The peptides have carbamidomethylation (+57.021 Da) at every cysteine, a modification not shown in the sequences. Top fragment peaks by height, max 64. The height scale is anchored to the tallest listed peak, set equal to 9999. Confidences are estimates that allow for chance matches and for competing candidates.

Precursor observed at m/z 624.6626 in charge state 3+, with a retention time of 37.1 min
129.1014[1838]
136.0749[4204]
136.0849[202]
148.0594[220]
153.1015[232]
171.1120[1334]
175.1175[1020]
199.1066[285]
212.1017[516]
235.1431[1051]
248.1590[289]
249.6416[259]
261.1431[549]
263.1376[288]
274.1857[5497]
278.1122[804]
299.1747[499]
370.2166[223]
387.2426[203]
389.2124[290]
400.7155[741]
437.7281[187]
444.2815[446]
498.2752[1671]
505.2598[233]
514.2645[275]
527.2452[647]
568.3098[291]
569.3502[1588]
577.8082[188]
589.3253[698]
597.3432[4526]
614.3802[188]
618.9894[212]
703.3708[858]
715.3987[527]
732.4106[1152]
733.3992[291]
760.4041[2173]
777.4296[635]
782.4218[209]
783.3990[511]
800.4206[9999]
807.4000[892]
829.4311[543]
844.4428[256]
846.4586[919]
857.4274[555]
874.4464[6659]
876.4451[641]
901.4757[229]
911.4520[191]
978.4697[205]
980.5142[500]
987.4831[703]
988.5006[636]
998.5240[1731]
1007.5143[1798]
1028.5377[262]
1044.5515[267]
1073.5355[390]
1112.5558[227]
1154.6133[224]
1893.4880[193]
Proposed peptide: RNVQVYNPTPNSLDVR
Estimated confidence: near certain, 99%
PTMs: none | Elemental formula: C80H130N26O26 | Share of listed intensity explained: 79% | Protein: Collagen alpha-1(XII) chain (COL12A1, Q99715) | Position in protein: 1938-1953 | Organism: Homo sapiens
What each peak is: Imm-Y at 136.07 | int. PT-CO at 171.11 | y1 at 175.12 | int. PT at 199.11 | int. NP at 212.10 | int. VY-CO at 235.14 | b4^2 at 249.64 | int. VY at 263.14 | y2 at 274.19 | int. YN at 278.11 | b5^2 at 299.17 | b3 at 370.22 | y3 at 389.21 | y7^2 at 400.72 | b7^2 at 437.73 | b4 at 498.28 | int. PNSLD at 527.25 | a5 at 569.35 | y5 at 589.33 | b5 at 597.34 | precursor-NH3^3 at 618.99 | y6 at 703.37 | a6 at 732.41 | b6 at 760.40 | y7-NH3 at 783.40 | y7 at 800.42 | a7 at 846.46 | b7-NH3 at 857.43 | b7 at 874.45 | y8 at 901.48 | y9-H2O at 980.51 | y9 at 998.52 | y10 at 1112.56

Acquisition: Organism: Homo sapiens. Sample details: material: urine; method: MStern blot, Q Exactive, 75 min gradient, DDA. MS/MS fragmentation: HCD.